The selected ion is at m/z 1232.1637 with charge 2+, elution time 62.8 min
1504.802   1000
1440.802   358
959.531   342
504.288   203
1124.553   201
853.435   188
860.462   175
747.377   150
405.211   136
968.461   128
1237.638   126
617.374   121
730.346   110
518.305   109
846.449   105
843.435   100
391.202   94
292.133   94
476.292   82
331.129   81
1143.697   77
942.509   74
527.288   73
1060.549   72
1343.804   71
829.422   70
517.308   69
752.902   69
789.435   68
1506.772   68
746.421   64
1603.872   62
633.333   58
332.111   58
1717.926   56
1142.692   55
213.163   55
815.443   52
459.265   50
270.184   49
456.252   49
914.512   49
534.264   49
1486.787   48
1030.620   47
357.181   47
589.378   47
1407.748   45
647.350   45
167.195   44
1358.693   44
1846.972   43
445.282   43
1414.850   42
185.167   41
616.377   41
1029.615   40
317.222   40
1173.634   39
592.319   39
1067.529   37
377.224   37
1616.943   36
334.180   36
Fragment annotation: 445.282 y4, 592.319 y5 +M(+15.99), 853.435 y8 +GGF, 968.461 y9 +D, 1067.529 y10 +V, 1124.553 y11 +G, 1237.638 y12 +L, 1407.748 y14 +GL, 1504.802 y15 +P, 752.902 y15++, 1603.872 y16 +V, 1717.926 y17 +N, 1846.972 y18 +E, 213.163 b2 +VI, 270.184 b3 +G, 504.288 b5 +YA, 617.374 b6 +I, 746.421 b7 +E, 860.462 b8 +N, 959.531 b9 +V, 789.435 y8-CH4SO, 1060.549 y11-CH4SO, 1440.802 y15-CH4SO, 1486.787 y15-H2O, 1173.634 y23-H2O++, 843.435 b8-NH3, 942.509 b9-NH3, 185.167 a2, 476.292 a5, 589.378 a6, 292.133 int GYA, 334.180 int IGY, 357.181 int IEN, 456.252 int IENV
Best hit: VIGYAIENVPGLLGVDGGFM(+15.99)ANIK, 0.99
Modified residues: oxidation on M20
Elemental formula: C112H179N27O33S
Theoretical neutral mass: 2462.2879 Da
Precursor mass error: +10.1 ppm
Explained intensity: 68%
Cleavages seen: 15 of 23
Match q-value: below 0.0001
Apparently also in the isolation window: TNDIAGDGTTTATVLTQAIVAEGLK [z=2] - 317.222 y3, 331.129 b3, 517.308 y5, 616.377 y6, 1142.692 y11

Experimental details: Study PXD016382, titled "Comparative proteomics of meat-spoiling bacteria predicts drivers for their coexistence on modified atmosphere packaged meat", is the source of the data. Experimental condition: material: bacterial cells; medium: meat simulation medium; time: exponential growth phase. Digested with trypsin. Recorded with HCD fragmentation (instrument: Q Exactive HF-X).